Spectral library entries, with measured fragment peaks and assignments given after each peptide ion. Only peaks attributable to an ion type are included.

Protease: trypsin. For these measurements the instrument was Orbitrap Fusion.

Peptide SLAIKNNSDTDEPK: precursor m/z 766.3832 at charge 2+
129.102 337 y(1)-18
173.127 172 a(2)
201.123 352 b(2)
244.165 712 y(2)
272.160 999 b(3)
355.198 153 y(3)-18
357.246 100 a(4)
385.243 172 b(4)
574.262 427 y(10)(2+)
589.286 196 y(5)
630.808 202 y(11)(2+)
631.311 261 y(11)(2+) iso1
666.325 273 y(12)(2+)
666.829 330 y(12)(2+) iso1
713.872 181 y(13)-18(2+)
757.874 313 precursor-17(2+)
905.378 174 y(8)
1019.428 892 y(9)
1147.519 499 y(10)
1159.549 139 b(11)
1260.585 135 y(11)
1288.611 156 b(12)
Confidence: firm

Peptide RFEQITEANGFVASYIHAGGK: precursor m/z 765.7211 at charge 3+
261.154 53 y(3)
319.140 45 internal NGF
332.192 126 y(4)
379.202 85 b(6)-18(2+)
388.204 44 b(6)(2+)
416.718 76 y(8)(2+)
443.727 68 b(7)-18(2+)
452.236 126 y(9)(2+)
469.250 244 y(5)
488.247 82 b(8)(2+)
501.771 87 y(10)(2+)
545.267 56 b(9)(2+)
561.276 112 b(4)
564.771 58 b(10)-18(2+)
573.780 587 b(10)(2+)
575.310 33 y(11)(2+)
582.334 150 y(6)
603.815 33 y(12)(2+)
638.306 43 b(11)-18(2+)
638.803 68 b(11)-17(2+)
647.315 115 b(11)(2+)
674.359 257 b(5)
687.846 44 b(12)-18(2+)
688.334 50 b(12)-17(2+)
696.847 37 b(12)(2+)
745.398 200 y(7)
759.714 37 precursor-18(3+)
760.050 104 precursor-17(3+)
775.408 135 b(6)
814.419 37 y(8)-18
832.430 531 y(8)
885.457 61 y(9)-18
903.467 999 y(9)
975.488 229 b(8)
1002.535 507 y(10)
1089.527 116 b(9)
1118.550 46 a(10)
1128.544 60 b(10)-18
1146.552 550 b(10)
1149.598 94 y(11)
1206.624 97 y(12)
1265.626 31 a(11)
1276.589 94 b(11)-17
1293.621 277 b(11)
1320.676 36 y(13)
1321.678 37 y(13) iso1
1392.695 44 b(12)
1393.700 56 b(12) iso1
Confidence: firm